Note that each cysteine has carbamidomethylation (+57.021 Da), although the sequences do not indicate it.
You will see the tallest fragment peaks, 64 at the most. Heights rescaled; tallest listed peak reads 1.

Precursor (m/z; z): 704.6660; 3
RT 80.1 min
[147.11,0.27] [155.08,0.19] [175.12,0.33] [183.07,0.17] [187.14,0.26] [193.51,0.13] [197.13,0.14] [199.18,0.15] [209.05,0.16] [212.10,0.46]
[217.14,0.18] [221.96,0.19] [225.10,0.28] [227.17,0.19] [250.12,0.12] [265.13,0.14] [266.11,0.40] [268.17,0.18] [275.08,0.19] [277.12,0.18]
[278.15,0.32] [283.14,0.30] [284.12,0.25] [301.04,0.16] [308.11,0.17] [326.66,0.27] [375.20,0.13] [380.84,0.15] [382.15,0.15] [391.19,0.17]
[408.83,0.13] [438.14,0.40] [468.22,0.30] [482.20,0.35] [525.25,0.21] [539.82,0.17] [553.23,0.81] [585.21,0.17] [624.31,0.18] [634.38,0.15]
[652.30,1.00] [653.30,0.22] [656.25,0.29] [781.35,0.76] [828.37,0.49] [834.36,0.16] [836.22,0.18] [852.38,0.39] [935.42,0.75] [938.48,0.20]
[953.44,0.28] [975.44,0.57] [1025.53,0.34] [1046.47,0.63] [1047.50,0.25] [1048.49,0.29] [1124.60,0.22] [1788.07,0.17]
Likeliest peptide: HSEQAVEATIAFCNYIMK 0.99
Precursor error: -2.6 ppm | Explained intensity: 56% | Protein match: Uncharacterized protein (NITMOv2_0519, A0A0K2G7Q4) | Protein positions: 355-372 | Measured neutral mass: 2110.976 Da | Order not fixed by the main ion series: H1-S2, E3-Q4, C13-I16
Assigned peaks:
[147.11,0.27](y1+) [155.08,0.19](unknown) [175.12,0.33](unknown) [183.07,0.17](unknown) [187.14,0.26](unknown) [193.51,0.13](unknown) [197.13,0.14](unknown) [199.18,0.15](unknown) [209.05,0.16](unknown) [212.10,0.46](unknown)
[217.14,0.18](unknown) [221.96,0.19](unknown) [225.10,0.28](b2+) [227.17,0.19](unknown) [250.12,0.12](unknown) [265.13,0.14](unknown) [266.11,0.40](unknown) [268.17,0.18](unknown) [275.08,0.19](int. CN) [277.12,0.18](b5++)
[278.15,0.32](y2+) [283.14,0.30](unknown) [284.12,0.25](unknown) [301.04,0.16](unknown) [308.11,0.17](int. FC) [326.66,0.27](b6++) [375.20,0.13](unknown) [380.84,0.15](unknown) [382.15,0.15](unknown) [391.19,0.17](unknown)
[408.83,0.13](unknown) [438.14,0.40](int. CNY) [468.22,0.30](b9-H2O++) [482.20,0.35](b4+) [525.25,0.21](b10-NH3++) [539.82,0.17](unknown) [553.23,0.81](b5+) [585.21,0.17](unknown) [624.31,0.18](a6+) [634.38,0.15](unknown)
[652.30,1.00](b6+) [653.30,0.22](unknown) [656.25,0.29](unknown) [781.35,0.76](b7+) [828.37,0.49](y6+) [834.36,0.16](b8-H2O+) [836.22,0.18](unknown) [852.38,0.39](b8+) [935.42,0.75](b9-H2O+) [938.48,0.20](unknown)
[953.44,0.28](b9+) [975.44,0.57](y7+) [1025.53,0.34](unknown) [1046.47,0.63](y8+) [1047.50,0.25](unknown) [1048.49,0.29](b10-H2O+) [1124.60,0.22](unknown) [1788.07,0.17](unknown)

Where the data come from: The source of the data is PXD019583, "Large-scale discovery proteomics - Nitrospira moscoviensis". The sample was taken from Nitrospira moscoviensis. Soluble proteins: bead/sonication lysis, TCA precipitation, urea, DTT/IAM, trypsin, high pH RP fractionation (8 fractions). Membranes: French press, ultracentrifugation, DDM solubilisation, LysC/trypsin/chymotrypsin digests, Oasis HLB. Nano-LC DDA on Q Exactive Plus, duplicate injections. The sample: run type: fraction series; strain: M-1; genome: NZ_CP011801.1; material: cells; medium: NOB mineral salts medium with nitrite; setting: membrane bioreactor, steady state; extract: soluble protein fraction, high pH reversed-phase fractionated; fraction: high pH fraction 8. The peptides result from digestion with trypsin.